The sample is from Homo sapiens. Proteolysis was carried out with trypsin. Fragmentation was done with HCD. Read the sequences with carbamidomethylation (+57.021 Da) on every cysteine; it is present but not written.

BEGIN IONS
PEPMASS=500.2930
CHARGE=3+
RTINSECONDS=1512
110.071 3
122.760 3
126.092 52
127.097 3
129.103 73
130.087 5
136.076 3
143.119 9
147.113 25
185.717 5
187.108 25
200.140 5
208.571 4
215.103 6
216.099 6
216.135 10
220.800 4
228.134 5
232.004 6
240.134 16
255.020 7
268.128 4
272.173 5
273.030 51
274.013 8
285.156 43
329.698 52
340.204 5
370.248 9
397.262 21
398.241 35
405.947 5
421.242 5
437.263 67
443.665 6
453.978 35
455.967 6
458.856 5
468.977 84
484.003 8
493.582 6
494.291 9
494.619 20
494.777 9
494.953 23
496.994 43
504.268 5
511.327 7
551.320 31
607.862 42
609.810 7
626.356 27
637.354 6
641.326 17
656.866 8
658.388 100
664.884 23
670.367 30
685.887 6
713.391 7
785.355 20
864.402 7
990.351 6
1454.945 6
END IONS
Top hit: [Acetyl]-KNILDSKPTANKK (confidence 85%); alternatively K[Acetyl]NILDSKPTANKK (confidence 15%)
The fragments leave the site open.
Modifications: acetylation on the N-terminus
Theoretical neutral mass: 1497.8515 Da
Precursor mass error: +3.8 ppm
Share of listed intensity explained: 54%
Backbone bonds with an ion: 8 of 12
Protein match: Coronin-1C (CORO1C, Q9ULV4)
Position in protein: 407-419
Observed mass: 1497.857 Da
Peak labels, taking the likeliest candidate: 129.103: y1-H2O; 130.087: y1-NH3; 143.119: a1; 147.113: y1; 200.140: internal NI-CO; 216.135: internal SK; 228.134: internal NI; 268.128: b2-NH3; 285.156: b2; 329.698: y6^2+; 370.248: a3; 398.241: b3; 421.242: b7^2+; 437.263: y8^2+; 494.291: p-H2O^3+; 494.619: p-NH3^3+; 494.777: y9^2+; 494.953: p-NH3^3+ isotope; 511.327: b4; 551.320: y10^2+; 607.862: y11^2+; 626.356: b5; 658.388: y6; 664.884: y12^2+; 713.391: b6